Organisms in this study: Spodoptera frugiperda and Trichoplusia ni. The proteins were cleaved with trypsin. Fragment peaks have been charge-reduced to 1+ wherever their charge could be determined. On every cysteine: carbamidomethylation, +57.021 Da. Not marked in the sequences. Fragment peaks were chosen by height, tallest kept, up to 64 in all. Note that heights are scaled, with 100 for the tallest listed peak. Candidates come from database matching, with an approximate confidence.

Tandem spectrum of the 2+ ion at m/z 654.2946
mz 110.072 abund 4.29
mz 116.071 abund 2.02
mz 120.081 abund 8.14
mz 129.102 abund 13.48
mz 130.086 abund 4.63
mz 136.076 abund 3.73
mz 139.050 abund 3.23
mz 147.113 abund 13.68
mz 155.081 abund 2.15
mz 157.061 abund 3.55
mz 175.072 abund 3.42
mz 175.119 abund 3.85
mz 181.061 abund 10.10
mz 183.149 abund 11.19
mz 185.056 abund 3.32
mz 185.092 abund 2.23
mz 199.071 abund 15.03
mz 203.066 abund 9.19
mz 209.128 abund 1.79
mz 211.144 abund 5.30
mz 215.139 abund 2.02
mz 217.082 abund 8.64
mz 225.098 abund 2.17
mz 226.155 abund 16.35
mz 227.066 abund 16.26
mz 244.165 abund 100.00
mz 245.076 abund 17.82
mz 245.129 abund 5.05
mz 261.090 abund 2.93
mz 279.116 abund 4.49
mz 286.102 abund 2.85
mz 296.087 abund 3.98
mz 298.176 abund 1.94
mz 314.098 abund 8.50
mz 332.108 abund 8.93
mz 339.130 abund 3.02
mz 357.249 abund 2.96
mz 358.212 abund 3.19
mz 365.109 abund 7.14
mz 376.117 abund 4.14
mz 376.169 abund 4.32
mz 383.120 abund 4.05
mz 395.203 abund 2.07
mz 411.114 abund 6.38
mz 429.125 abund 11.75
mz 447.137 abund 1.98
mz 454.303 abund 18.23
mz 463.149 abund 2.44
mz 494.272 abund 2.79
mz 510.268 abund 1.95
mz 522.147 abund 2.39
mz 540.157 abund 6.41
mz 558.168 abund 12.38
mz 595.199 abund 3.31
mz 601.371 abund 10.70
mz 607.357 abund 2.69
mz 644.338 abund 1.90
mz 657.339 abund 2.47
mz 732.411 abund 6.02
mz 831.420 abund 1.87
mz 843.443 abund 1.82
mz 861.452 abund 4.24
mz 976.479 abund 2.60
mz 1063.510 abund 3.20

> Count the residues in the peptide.
11 residues in total.

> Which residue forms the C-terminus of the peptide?
It is lysine (K).

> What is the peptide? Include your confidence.
1. EDSDEMFPIPK	99%

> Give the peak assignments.
| m/z | ion |
|---|---|
| 120.081 | F immonium |
| 129.102 | y1-H2O |
| 130.086 | y1-NH3 |
| 147.113 | y1 |
| 175.072 | DS-CO internal |
| 183.149 | PI-CO internal |
| 185.056 | DS-H2O internal |
| 203.066 | DS internal |
| 211.144 | PI internal |
| 217.082 | a2 |
| 226.155 | y2-H2O |
| 227.066 | b2-H2O |
| 244.165 | y2 |
| 245.076 | b2 |
| 245.129 | FP internal |
| 261.090 | EM internal |
| 279.116 | MF internal |
| 314.098 | b3-H2O |
| 332.108 | b3 |
| 357.249 | y3 |
| 358.212 | FPI internal |
| 376.117 | DEM internal |
| 376.169 | MFP internal |
| 429.125 | b4-H2O |
| 447.137 | b4 |
| 454.303 | y4 |
| 463.149 | SDEM internal |
| 558.168 | b5-H2O |
| 601.371 | y5 |
| 732.411 | y6 |
| 843.443 | y7-H2O |
| 861.452 | y7 |
| 976.479 | y8 |
| 1063.510 | y9 |

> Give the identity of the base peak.
The m/z 244.165 peak is y2, meaning the last 2 residues (PK), charge 1+.

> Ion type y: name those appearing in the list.
y1, y2, y3, y4, y5, y6, y7, y8 and y9.

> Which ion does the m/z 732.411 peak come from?
m/z 732.411 represents y6, namely the last 6 residues (MFPIPK), charge 1+.